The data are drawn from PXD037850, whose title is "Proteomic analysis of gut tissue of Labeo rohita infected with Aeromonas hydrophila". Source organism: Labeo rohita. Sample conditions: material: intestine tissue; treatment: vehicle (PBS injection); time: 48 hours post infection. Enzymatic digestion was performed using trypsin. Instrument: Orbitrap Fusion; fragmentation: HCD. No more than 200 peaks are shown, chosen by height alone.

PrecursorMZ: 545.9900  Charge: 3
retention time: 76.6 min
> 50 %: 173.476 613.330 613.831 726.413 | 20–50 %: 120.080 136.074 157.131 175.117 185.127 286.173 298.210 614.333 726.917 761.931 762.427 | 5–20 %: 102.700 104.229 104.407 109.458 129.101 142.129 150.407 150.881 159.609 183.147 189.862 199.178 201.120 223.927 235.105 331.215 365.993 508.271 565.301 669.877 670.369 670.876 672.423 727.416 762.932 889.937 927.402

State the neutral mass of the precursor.
(m/z − 1.00728) × 3 = 1634.948 Da.

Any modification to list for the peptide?
Negative.

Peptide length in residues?
Number of residues: 14.

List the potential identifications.
IALLPLLQAEQDRR (99%)

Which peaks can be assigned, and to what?
175.117 [y1] | 331.215 [y2] | 613.330 [y10^2] | 669.877 [y11^2] | 726.413 [y12^2] | 761.931 [y13^2] | 185.127 [b2] | 298.210 [b3] | 157.131 [a2] | 613.831 [y10^2 iso1] | 614.333 [y10^2 iso2] | 726.917 [y12^2 iso1] | 727.416 [y12^2 iso2] | 762.427 [y13^2 iso1] | 762.932 [y13^2 iso2]

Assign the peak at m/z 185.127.
You are looking at b2 at m/z 185.127, which corresponds to the first 2 residues (IA), charge 1+.